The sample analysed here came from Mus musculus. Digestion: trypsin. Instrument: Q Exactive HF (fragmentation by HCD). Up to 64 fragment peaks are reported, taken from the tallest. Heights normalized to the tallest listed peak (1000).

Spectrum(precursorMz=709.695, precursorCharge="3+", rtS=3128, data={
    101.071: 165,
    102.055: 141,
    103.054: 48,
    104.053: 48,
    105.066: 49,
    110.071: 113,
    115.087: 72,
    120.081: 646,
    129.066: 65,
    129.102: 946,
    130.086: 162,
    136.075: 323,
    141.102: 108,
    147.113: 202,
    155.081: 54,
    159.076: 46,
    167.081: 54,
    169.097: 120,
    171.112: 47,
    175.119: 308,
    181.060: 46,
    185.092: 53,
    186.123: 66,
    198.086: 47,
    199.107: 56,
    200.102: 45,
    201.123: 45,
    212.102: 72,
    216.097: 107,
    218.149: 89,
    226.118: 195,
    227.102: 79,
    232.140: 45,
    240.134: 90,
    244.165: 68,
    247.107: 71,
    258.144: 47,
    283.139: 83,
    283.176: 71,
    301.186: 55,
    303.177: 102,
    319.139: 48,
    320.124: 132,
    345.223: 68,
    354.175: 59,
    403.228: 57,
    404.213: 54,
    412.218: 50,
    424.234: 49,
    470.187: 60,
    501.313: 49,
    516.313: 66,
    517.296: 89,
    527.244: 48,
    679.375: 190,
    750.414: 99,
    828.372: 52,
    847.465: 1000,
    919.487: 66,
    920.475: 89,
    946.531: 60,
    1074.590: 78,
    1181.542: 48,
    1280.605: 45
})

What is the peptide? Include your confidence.
(-17.03)-QKDDEKTPQGAVPAYLLDR
Estimated confidence: 99%

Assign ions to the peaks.
175.119: y1
403.228: y3
516.313: y4
679.375: y5
750.414: y6
847.465: y7
424.234: y7++
946.531: y8
1074.590: y10
240.134: b2
470.187: b4
828.372: b7
527.244: b9++
1181.542: b11
1280.605: b12
283.139: internal PQG
354.175: internal PQGA
101.071: immonium Q
102.055: immonium E
136.075: immonium Y

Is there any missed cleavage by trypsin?
2, after K2 and K6.

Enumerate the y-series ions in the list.
y1, y3, y4, y5, y6, y7, y8 and y10.

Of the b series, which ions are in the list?
b2, b4, b7, b9, b11 and b12.

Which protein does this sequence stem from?
Ribosome biogenesis protein NSA2 homolog (Nsa2, Q9CR47), residues 75 to 93.